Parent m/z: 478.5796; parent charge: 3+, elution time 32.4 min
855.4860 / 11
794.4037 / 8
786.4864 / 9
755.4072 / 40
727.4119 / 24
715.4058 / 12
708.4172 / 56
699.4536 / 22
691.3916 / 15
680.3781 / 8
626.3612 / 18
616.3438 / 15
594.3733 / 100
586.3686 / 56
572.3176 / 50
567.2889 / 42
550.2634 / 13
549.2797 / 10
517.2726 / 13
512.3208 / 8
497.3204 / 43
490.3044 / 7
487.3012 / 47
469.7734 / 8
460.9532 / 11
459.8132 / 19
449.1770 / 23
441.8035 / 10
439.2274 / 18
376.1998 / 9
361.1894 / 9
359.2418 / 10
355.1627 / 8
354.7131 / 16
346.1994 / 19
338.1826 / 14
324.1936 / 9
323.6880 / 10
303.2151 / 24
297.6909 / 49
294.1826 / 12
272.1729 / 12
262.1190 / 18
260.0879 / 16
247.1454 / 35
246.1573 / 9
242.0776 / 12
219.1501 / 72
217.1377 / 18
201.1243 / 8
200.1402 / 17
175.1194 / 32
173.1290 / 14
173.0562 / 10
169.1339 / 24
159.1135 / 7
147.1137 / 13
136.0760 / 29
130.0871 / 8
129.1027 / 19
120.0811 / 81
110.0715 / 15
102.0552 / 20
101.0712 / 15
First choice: IMFENNIPGDKR
Certainty: 90%
Not ruled out: none in contention
Modified residues: none | Chemical formula: C62H100N18O19S | Theoretical neutral mass: 1432.7133 Da | Share of listed intensity explained: 16% | Backbone bonds with an ion: 3 of 11 | Species: Saccharomyces cerevisiae
Peak annotations: 102.06 is imm. E, 120.08 is imm. F, 175.12 is y1, 217.14 is a2, 303.22 is y2, 572.32 is y5

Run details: Derived from Saccharomyces cerevisiae. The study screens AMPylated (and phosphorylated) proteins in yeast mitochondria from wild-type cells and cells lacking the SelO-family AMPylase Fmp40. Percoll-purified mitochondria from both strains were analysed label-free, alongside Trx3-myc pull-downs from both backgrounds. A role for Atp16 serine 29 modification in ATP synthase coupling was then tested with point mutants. Experimental condition: material: mitochondria; genotype: wild type; method: Orbitrap Exploris 480, DDA positive mode. Peptides were generated by digestion with trypsin. Fragmentation was carried out by HCD.